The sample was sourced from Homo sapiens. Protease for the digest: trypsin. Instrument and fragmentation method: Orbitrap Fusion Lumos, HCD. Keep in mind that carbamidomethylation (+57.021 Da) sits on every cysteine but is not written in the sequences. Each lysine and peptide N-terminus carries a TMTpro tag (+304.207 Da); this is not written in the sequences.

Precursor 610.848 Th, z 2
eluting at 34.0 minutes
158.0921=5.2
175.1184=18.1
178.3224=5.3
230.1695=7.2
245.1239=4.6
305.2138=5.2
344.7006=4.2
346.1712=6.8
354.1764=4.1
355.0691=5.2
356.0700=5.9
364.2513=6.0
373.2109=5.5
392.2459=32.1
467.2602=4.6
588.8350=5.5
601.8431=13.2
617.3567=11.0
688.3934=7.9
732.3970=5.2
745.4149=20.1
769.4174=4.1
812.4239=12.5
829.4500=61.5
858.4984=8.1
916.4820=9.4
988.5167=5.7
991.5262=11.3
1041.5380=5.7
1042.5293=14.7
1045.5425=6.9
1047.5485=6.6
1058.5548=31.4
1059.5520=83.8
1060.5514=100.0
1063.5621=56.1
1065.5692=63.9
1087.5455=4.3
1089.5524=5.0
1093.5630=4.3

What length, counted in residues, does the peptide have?
Length: 10 residues.

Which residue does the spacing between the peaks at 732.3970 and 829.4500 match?
Observed difference: 97.0530. Matching residue: proline (P). Residue mass: 97.0528.

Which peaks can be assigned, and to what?
175.12 (y1), 732.40 (y8), 829.45 (y9), 392.25 (b1), 617.36 (b4), 688.39 (b5), 745.41 (b6), 858.50 (b7), 158.09 (y1-NH3), 245.12 (y2-NH3), 346.17 (y3-NH3), 812.42 (y9-NH3), 364.25 (a1), 601.84 (precursor-H2O 2+), 354.18 (int PGAAG), 467.26 (int PGAAGL), 305.21 (cleaved tag)

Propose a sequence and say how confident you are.
SPGAAGLTSR, secure

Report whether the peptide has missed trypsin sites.
There are none.